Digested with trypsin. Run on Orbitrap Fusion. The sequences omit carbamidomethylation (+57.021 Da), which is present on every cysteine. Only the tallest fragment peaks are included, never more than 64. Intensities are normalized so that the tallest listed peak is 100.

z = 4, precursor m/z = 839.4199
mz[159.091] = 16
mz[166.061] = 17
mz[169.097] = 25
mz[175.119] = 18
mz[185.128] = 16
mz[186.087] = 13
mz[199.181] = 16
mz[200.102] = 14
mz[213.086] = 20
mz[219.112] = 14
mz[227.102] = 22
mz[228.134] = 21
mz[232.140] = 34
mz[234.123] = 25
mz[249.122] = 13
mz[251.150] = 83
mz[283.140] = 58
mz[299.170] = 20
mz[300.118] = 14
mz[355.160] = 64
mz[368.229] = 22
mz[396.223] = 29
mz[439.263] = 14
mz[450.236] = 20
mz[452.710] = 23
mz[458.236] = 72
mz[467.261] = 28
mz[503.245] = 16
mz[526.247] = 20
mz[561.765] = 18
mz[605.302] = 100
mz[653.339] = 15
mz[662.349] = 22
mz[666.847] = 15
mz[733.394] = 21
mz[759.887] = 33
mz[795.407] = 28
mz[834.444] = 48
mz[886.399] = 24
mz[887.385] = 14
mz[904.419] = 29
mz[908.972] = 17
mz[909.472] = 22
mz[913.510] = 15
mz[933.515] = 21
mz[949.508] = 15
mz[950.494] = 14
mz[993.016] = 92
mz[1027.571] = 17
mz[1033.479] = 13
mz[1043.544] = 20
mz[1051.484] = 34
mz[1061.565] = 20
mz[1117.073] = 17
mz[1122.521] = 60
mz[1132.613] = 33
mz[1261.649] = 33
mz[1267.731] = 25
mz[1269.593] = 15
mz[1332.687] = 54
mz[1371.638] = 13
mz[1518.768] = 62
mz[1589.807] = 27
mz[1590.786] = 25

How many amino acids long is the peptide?
The peptide is 30 residues long.

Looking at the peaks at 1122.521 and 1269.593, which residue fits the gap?
Difference 147.072, in line with phenylalanine (F) (residue mass 147.068).

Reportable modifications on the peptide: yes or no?
Modifications to report: none.

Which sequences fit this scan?
LHPEQPDSFAFTPANLAWAEAQVTKFPEGR
How sure: very strong, 99%

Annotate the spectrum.
imm W 159.091, internal PA 169.097, y1 175.119, internal LA 185.128, internal AN 186.087, internal AQ 200.102, internal PD 213.086, internal FA 219.112, internal PE 227.102, internal NL 228.134, y2 232.140, internal FT 249.122, b2 251.150, internal PAN 283.140, internal ANL 299.170, internal PDS 300.118, internal PEQ 355.160, internal PANL 396.223, b8(2+) 452.710, y4 458.236, y8(2+) 467.261, b9(2+) 526.247, b10(2+) 561.765, b5 605.302, internal PANLAW 653.339, y18(3+) 662.349, y12(2+) 666.847, y6 733.394, y13(2+) 759.887, y14(2+) 795.407, y7 834.444, b8-18 886.399, b8-17 887.385, b8 904.419, y16(2+) 908.972, y16(2+) iso1 909.472, y8 933.515, y18(2+) 993.016, b9-18 1033.479, y19(2+) 1043.544, b9 1051.484, y9 1061.565, y20(2+) 1117.073, b10 1122.521, y10 1132.613, y11 1261.649, b11 1269.593, y12 1332.687, y13 1518.768, y14 1589.807, b29(2+) 1590.786

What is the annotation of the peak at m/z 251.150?
The ion observed at m/z 251.150 is b2. It represents the first 2 residues (LH), charge 1+.

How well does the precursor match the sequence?
Error in ppm: +1.1 (calculated m/z 839.4190).

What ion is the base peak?
m/z 605.302 represents b5, namely the first 5 residues (LHPEQ), charge 1+.